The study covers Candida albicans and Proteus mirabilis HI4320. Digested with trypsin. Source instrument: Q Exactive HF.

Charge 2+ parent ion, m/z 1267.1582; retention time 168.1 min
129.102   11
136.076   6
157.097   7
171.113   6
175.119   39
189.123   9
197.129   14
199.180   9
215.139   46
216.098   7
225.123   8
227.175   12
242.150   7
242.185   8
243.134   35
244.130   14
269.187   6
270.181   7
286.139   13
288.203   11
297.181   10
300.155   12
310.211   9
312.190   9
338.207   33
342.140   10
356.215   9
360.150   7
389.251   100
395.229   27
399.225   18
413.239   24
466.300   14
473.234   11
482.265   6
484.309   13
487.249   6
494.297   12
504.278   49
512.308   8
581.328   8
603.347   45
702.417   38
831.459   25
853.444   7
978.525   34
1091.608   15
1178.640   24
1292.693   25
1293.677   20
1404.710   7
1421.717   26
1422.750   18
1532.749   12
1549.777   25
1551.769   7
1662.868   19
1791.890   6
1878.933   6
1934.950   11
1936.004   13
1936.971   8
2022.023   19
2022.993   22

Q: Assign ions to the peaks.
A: [(175.119, "y1 +R"), (288.203, "y2 +L"), (389.251, "y3 +T"), (504.278, "y4 +D"), (603.347, "y5 +V"), (702.417, "y6 +V"), (831.459, "y7 +E"), (978.525, "y8 +F"), (1091.608, "y9 +L"), (1178.640, "y10 +S"), (1292.693, "y11 +N"), (1421.717, "y12 +E"), (1549.777, "y13 +Q"), (1662.868, "y14 +L"), (2022.023, "y18"), (243.134, "b2 +EL"), (356.215, "b3 +L"), (413.239, "b4 +G"), (512.308, "b5 +V"), (487.249, "y4-NH3"), (1404.710, "y12-NH3"), (1532.749, "y13-NH3"), (225.123, "b2-H2O"), (338.207, "b3-H2O"), (395.229, "b4-H2O"), (494.297, "b5-H2O"), (581.328, "b6-H2O"), (853.444, "b9-H2O"), (215.139, "a2"), (129.102, "int. GV-CO"), (157.097, "int. GV"), (171.113, "int. LG"), (199.180, "int. LL-CO"), (216.098, "int. SQ"), (227.175, "int. LL"), (242.150, "int. QL"), (244.130, "int. GVS"), (270.181, "int. LGV"), (360.150, "int. SGSQ")]

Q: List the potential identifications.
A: ELLGVSGSQLQENSLFEVVDTLR
Reliability: 0.99